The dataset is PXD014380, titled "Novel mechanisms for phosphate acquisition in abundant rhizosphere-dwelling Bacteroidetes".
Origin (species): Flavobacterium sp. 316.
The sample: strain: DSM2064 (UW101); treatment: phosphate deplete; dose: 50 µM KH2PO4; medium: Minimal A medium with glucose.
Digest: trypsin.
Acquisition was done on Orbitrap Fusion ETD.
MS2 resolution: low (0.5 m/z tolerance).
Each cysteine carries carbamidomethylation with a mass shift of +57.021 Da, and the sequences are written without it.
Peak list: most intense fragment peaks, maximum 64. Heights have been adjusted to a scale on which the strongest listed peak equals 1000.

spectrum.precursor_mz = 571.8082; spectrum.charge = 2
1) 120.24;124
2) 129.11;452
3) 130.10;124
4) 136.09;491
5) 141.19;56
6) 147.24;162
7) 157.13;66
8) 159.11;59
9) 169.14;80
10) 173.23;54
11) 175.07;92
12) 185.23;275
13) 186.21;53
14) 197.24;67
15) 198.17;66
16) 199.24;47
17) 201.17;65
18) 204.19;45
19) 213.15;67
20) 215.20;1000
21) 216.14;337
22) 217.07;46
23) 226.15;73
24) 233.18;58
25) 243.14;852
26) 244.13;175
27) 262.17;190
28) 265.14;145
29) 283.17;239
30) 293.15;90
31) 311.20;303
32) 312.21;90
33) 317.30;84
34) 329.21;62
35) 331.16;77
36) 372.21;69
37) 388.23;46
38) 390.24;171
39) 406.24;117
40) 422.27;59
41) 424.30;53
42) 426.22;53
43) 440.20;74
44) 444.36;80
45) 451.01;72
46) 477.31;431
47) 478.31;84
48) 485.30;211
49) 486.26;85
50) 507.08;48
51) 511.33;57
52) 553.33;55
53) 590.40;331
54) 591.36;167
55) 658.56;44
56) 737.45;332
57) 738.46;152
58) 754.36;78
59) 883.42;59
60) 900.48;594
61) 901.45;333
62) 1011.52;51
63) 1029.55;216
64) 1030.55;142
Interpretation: IEYFLSKDK
Chance of being right: 0.99
Close rivals: n/a
Mods: none; Chemical formula: C54H83N11O16; Error: -0.1 ppm; Matched intensity: 64%; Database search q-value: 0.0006; Precursor neutral mass: 1141.602 Da; Residues whose order the peaks leave open: none
Assignments: Imm-F at 120.24; y1-18 at 129.11; Imm-Y at 136.09; y1 at 147.24; a2 at 215.20; b2-17 at 226.15; b2 at 243.14; y2 at 262.17; y3-18 at 372.21; b3-18 at 388.23; y3 at 390.24; b3 at 406.24; y7^2 at 451.01; y4 at 477.31; y4+i at 478.31; b4 at 553.33; y5 at 590.40; y5+i at 591.36; y6 at 737.45; y6+i at 738.46; y7-17 at 883.42; y7 at 900.48; y7+i at 901.45; y8-18 at 1011.52; y8 at 1029.55; y8+i at 1030.55